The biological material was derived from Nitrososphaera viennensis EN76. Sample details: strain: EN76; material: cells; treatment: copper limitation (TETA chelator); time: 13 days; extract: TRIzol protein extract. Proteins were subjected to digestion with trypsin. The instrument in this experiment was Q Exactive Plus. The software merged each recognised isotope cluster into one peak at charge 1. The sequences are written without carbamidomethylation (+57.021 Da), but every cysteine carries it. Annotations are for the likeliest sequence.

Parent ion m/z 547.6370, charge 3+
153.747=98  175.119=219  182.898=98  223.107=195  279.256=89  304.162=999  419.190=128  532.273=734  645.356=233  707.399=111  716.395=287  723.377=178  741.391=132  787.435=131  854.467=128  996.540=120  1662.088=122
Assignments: 175.12: y1, 304.16: y2, 419.19: y3, 532.27: y4, 645.36: y5, 716.40: y6, 723.38: b6-18, 741.39: b6, 787.44: y7, 854.47: b7, 996.54: b9
Best candidate: EVVRQELAALIDER (prob. 99%)
Mods: none; Formula: C70H121N21O24; Theoretical neutral mass: 1639.8893 Da; Cleavages seen: 8 of 13; Source protein: Stomatin-like protein, putative protease (NVIE_029810, A0A060HP38); Location: 280-293; Protein's organism: Nitrososphaera viennensis; Precursor neutral mass: 1639.889 Da; Order taken from the database: E1-E6